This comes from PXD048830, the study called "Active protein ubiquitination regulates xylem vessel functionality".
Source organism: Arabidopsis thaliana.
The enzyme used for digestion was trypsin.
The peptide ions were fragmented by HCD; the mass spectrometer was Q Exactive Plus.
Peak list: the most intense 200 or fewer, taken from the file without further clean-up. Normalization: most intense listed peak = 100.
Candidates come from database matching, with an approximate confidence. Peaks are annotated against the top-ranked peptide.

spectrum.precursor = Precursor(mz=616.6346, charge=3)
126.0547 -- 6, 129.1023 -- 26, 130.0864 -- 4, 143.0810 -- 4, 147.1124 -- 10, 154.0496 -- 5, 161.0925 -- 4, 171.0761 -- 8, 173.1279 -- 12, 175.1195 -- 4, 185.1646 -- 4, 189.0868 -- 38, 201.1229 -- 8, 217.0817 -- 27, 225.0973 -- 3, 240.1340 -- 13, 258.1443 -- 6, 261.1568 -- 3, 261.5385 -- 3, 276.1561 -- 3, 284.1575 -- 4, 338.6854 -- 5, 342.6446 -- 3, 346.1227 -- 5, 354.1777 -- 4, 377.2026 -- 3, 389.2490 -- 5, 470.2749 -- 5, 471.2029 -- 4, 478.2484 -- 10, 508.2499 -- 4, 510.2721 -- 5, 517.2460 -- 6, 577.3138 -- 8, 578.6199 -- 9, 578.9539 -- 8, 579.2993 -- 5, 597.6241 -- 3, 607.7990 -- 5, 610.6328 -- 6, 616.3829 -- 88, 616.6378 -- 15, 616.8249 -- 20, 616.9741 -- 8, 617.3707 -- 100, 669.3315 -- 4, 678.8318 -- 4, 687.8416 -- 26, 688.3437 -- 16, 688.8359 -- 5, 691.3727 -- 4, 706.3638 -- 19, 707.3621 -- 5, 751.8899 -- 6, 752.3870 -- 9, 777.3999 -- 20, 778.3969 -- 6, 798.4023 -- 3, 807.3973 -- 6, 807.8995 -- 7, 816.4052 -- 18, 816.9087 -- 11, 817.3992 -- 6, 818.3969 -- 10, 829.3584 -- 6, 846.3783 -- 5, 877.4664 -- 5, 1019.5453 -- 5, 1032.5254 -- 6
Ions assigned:
y(1) 147.1124
y(2) 276.1561
y(3) 377.2026
y(4) 478.2484
y(5) 577.3138
y(6) 706.3638
y(7) 777.3999
y(8) 1019.5453
y(8)++ 510.2721
y(11)++ 687.8416
y(12)++ 751.8899
y(13)++ 816.4052
b(2) 217.0817
b(3) 346.1227
b(7) 829.3584
y(1)-H2O 129.1023
y(1)-NH3 130.0864
y(2)-H2O 258.1443
y(11)-H2O++ 678.8318
y(13)-H2O++ 807.3973
y(13)-NH3++ 807.8995
a(2) 189.0868
p-H2O+++ 610.6328
p+++ 616.6378
internal VT-CO 173.1279
internal VT 201.1229
p+++ isotope 616.9741
y(11)++ isotope 688.3437
y(6) isotope 707.3621
y(12)++ isotope 752.3870
y(7) isotope 778.3969
y(13)++ isotope 816.9087
Match: SEEKPEEK[GG]AEVTTEK, probability 0.99
Modifications: a diglycine remnant of ubiquitin on K8; Monoisotopic mass: 1846.8796 Da; Bonds covered: 11 of 14; Observed mass: 1846.882 Da; Order not shown by the fragments: S1-E2, P5-E7